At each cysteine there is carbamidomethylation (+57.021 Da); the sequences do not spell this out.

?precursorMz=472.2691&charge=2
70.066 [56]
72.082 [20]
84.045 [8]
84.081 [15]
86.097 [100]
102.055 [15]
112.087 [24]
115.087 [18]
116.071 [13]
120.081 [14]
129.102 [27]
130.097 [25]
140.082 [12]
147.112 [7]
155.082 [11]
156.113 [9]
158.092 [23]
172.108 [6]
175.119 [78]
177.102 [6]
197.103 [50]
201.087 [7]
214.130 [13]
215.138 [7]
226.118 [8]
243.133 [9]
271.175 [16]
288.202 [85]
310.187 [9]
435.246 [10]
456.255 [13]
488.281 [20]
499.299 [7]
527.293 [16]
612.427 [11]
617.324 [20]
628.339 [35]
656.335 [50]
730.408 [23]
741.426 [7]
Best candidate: GRLEAELR (0.99)
Calculated monoisotopic mass: 942.5247 Da | Error: -1.1 ppm | Matched intensity: 71% | Observed mass: 942.524 Da | Order not shown by the fragments: G1-R2
Interpreted peaks: y_1 (175.119) | y_2 (288.202) | y_4 (488.281) | y_5 (617.324) | y_6 (730.408) | b_2 (214.130) | b_4 (456.255) | b_5 (527.293) | b_6 (656.335) | y_1-NH3 (158.092) | y_2-NH3 (271.175) | y_7-NH3^2 (435.246) | b_2-NH3 (197.103) | b_3-NH3 (310.187) | a_5 (499.299) | a_6 (628.339) | int(EA) (201.087) | int(LE-CO) (215.138) | int(LE) (243.133) | Imm-E-H2O (84.045) | Imm-L/I (86.097) | Imm-E (102.055) | Imm-R-NH3 (112.087)

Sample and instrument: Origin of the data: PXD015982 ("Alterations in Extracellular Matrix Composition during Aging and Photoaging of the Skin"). Sample: Homo sapiens. Digestion: trypsin. MS used: LTQ Orbitrap Velos.